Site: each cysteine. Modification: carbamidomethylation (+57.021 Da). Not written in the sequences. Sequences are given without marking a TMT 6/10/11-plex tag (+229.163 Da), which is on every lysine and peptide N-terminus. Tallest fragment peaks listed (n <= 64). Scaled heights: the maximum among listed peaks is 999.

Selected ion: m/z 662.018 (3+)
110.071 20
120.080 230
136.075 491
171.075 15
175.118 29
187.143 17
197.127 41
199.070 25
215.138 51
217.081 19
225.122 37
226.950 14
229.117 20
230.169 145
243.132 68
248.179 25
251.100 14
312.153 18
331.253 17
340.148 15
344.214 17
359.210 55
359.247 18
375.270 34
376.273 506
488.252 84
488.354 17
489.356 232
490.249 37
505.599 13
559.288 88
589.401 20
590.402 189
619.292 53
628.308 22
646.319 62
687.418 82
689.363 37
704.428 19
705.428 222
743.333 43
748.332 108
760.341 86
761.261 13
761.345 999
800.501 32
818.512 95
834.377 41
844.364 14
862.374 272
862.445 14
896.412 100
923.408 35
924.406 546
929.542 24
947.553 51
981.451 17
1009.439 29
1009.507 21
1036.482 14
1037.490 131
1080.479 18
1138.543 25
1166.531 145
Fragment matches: 376.273 [y1]; 489.356 [y2]; 590.402 [y3]; 705.428 [y4]; 818.512 [y5]; 947.553 [y6]; 359.210 [b1]; 488.252 [b2]; 559.288 [b3]; 646.319 [b4]; 761.345 [b5]; 924.406 [b6]; 1037.490 [b7]; 1166.531 [b8]; 359.247 [y1-NH3]; 687.418 [y4-H2O]; 344.214 [y4-H2O(2+)]; 800.501 [y5-H2O]; 929.542 [y6-H2O]; 628.308 [b4-H2O]; 743.333 [b5-H2O]; 896.412 [a6]; 1138.543 [a8]; 187.143 [internal-TI-CO]; 197.127 [internal-TI-H2O]; 199.070 [internal-DT-H2O]; 215.138 [internal-TI]; 217.081 [internal-DT]; 225.122 [internal-LE-H2O]; 229.117 [internal-LD]; 243.132 [internal-LE]; 136.075 [Imm-Y]; 230.169 [intact tag]
Best candidate: EEASDYLELDTIK (very strong, 99%)
Modifications: only the fixed ones; Molecular formula: C82[13C]8H144N16[15N]2O31; Calculated monoisotopic mass: 1983.0454 Da; Matched intensity: 78%; Neutral mass: 1983.032 Da

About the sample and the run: The protease used was trypsin. Fragmented using HCD.